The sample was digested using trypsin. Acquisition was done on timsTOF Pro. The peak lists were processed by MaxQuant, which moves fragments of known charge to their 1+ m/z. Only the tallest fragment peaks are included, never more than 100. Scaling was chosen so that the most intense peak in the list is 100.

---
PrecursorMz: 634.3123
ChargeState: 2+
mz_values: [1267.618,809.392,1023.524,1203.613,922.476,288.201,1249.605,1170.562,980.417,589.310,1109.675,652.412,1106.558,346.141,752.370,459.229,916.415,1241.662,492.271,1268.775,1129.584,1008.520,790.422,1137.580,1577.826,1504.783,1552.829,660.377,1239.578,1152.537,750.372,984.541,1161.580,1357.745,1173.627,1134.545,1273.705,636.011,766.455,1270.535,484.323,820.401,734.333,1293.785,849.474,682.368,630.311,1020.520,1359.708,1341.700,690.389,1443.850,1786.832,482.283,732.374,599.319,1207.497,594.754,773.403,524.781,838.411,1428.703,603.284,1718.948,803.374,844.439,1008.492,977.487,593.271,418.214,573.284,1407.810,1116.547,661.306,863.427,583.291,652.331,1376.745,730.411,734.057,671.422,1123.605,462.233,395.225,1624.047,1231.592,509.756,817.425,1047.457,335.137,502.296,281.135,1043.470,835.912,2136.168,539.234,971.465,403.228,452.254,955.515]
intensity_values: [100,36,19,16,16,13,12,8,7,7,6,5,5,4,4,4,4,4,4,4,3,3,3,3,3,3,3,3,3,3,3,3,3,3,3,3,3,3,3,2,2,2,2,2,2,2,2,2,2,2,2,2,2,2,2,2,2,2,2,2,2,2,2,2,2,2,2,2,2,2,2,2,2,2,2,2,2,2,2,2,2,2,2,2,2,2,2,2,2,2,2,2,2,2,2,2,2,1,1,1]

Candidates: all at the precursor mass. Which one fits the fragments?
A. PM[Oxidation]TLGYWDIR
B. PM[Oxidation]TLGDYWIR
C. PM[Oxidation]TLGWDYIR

The answer is A.

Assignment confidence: very strong
Explained peaks: y2 = 288.20, b3 = 346.14, b4-CH4SO = 395.23, y3 = 403.23, b4 = 459.23, y4 = 589.31, b6-H2O = 661.31, y5 = 752.37, y6 = 809.39, b8-CH4SO = 916.42, y7 = 922.48, b8 = 980.42, y8 = 1023.52, y9-CH4SO = 1106.56, y9-H2O = 1152.54, y9 = 1170.56, precursor = 1267.62